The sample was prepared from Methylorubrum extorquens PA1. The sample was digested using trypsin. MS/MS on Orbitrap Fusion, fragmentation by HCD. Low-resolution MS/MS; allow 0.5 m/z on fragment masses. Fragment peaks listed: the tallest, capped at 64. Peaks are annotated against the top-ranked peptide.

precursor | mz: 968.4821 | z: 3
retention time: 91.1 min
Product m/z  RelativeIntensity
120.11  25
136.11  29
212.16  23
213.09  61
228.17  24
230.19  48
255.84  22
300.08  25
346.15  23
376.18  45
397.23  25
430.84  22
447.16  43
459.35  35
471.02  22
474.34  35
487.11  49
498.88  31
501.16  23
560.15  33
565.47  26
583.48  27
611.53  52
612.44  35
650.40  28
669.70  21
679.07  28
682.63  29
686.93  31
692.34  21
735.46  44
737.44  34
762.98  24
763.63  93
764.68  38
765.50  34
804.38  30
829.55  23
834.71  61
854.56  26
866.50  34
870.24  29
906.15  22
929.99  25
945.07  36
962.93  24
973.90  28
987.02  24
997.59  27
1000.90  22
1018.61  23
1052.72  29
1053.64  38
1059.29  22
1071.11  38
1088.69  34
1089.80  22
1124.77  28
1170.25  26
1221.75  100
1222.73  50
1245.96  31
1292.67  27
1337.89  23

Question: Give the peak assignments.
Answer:
immonium F	120.11
immonium Y	136.11
y4++	230.19
y3	346.15
b8++	430.84
y4	459.35
b9++ or b4-H2O	474.34
b11++	583.48
y10++	611.53
b6	650.40
y6	735.46
b7	763.63
b7 isotope	764.68
y14++	834.71
y7	866.50
y15++	870.24
b10	1018.61
y19++	1071.11
y10	1221.75
y10 isotope	1222.73
y11	1292.67

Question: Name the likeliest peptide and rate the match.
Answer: IHQLTGIPSAFAPDYAPEEMFEIAQK
Estimated confidence: 99%